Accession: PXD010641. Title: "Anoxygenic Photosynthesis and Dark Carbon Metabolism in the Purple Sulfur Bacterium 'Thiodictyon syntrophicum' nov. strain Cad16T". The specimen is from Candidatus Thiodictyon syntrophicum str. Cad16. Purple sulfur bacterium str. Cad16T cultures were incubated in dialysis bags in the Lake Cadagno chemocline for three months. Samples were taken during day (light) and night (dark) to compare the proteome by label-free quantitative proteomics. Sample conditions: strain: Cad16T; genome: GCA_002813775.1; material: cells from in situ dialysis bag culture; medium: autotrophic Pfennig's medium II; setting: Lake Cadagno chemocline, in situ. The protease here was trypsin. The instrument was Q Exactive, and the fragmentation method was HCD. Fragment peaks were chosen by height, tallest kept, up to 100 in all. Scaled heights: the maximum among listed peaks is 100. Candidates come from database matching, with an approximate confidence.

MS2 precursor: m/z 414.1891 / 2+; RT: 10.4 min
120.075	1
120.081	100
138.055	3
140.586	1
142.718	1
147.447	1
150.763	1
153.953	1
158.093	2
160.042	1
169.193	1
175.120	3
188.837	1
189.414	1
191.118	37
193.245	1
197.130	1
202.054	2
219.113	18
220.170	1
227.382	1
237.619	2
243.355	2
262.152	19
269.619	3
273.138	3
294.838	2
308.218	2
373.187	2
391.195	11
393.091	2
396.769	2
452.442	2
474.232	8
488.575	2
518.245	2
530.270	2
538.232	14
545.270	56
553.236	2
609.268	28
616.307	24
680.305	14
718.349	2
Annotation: y1 at 175.120; y2 at 262.152; y3 at 391.195; y4 at 538.232; y4²⁺ at 269.619; y5 at 609.268; y6 at 680.305; b2 at 219.113; y1-NH3 at 158.093; y3-H2O at 373.187; y4-CH4SO at 474.232; y4-CH4SO²⁺ at 237.619; y5-CH4SO at 545.270; y6-CH4SO at 616.307; a2 at 191.118; immonium F at 120.081
Suggested sequence: FAAM[+15.9949]ESR
Confidence: near certain
Competing matches: none in contention
PTMs: oxidation on M4 | Molecular formula: C34H54N10O12S | Calculated mass: 826.3643 Da | Share of listed intensity explained: 88% | Backbone bonds with an ion: 6 of 6 | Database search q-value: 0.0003 | Measured neutral mass: 826.364 Da | Residues the ladder does not order: none